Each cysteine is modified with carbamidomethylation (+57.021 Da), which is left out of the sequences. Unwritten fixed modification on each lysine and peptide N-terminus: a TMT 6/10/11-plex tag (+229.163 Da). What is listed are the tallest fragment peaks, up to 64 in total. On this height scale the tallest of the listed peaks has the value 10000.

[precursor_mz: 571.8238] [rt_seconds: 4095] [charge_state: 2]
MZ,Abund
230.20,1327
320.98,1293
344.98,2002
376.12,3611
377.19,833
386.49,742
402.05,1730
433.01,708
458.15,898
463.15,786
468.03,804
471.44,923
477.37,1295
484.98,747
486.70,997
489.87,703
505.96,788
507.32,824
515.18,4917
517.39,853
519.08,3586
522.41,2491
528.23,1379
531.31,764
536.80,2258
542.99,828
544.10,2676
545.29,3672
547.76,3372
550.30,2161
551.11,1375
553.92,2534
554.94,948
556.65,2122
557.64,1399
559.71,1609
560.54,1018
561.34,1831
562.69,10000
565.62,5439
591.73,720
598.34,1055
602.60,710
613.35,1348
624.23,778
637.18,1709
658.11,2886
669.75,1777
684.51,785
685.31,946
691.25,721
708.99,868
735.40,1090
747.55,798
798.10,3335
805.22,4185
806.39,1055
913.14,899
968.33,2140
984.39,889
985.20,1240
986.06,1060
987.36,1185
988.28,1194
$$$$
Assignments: 484.98: y3, 685.31: y5, 798.10: y6, 344.98: b1, 458.15: b2, 545.29: b3, 658.11: b4, 805.22: b5, 968.33: b6, 320.98: y2-NH3, 468.03: y3-NH3, 562.69: parent-H2O²⁺, 806.39: b5 M+1
Ranked matches:
1. DLSIFYR | almost certain
PTMs: only the fixed ones; Precursor error: -0.4 ppm; Explained intensity: 30%; Bonds covered: 6 of 6; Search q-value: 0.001; Source protein: Inhibitor of Bruton tyrosine kinase (Ibtk, Q6ZPR6); Protein positions: 923-929; Observed mass: 1141.633 Da

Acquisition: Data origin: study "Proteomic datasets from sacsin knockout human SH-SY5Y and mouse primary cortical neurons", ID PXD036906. Derived from Mus musculus. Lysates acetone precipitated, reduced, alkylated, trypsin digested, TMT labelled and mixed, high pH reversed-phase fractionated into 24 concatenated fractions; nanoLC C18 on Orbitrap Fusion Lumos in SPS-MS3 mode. Proteins were subjected to digestion with trypsin. Fragmentation method: CID. MS2 resolution: low (0.5 m/z tolerance).